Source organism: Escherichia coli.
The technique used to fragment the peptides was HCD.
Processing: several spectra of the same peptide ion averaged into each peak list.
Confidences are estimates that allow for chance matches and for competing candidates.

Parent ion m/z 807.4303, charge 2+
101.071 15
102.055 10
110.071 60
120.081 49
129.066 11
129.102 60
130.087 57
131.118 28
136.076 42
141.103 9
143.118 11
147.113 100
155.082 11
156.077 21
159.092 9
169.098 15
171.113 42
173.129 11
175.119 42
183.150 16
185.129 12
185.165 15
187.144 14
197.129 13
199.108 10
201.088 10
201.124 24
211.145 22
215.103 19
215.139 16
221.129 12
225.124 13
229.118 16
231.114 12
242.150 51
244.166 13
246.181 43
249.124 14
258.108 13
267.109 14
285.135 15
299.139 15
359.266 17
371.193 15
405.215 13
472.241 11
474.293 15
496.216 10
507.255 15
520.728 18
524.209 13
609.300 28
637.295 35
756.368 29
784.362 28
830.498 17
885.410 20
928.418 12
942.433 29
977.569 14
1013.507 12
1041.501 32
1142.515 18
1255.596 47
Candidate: IGAEEHFTGVVDLVK - high
Elemental formula: C73H116N18O23
Share of listed intensity explained: 69%
Cleavages seen: 12 of 14
From protein: Elongation factor G (fusA, P0A6M8)
Residues: 173-187
Organism: Escherichia coli
Peaks accounted for:
101.071 15 GA-CO internal
102.055 10 imm. E
110.071 60 imm. H
120.081 49 imm. F
129.066 11 GA internal
129.102 60 y1-H2O+
130.087 57 y1-NH3+
131.118 28 ?
136.076 42 ?
141.103 9 ?
143.118 11 a2+
147.113 100 y1+
155.082 11 ?
156.077 21 ?
159.092 9 ?
169.098 15 ?
171.113 42 b2+
173.129 11 ?
175.119 42 ?
183.150 16 ?
185.129 12 ?
185.165 15 ?
187.144 14 ?
197.129 13 ?
199.108 10 ?
201.088 10 AE internal
201.124 24 DL-CO internal
211.145 22 ?
215.103 19 VD internal
215.139 16 ?
221.129 12 FT-CO internal
225.124 13 ?
229.118 16 DL internal
231.114 12 FT-H2O internal
242.150 51 b3+
244.166 13 ?
246.181 43 y2+
249.124 14 FT internal
258.108 13 GAE internal
267.109 14 EH internal
285.135 15 HF internal
299.139 15 ?
359.266 17 y3+
371.193 15 b4+
405.215 13 FTGV internal
472.241 11 ?
474.293 15 y4+
496.216 10 ?
507.255 15 ?
520.728 18 ?
524.209 13 ?
609.300 28 a6+
637.295 35 b6+
756.368 29 a7+
784.362 28 b7+
830.498 17 y8+
885.410 20 b8+
928.418 12 ?
942.433 29 b9+
977.569 14 y9+
1013.507 12 a10+
1041.501 32 b10+
1142.515 18 ?
1255.596 47 b12+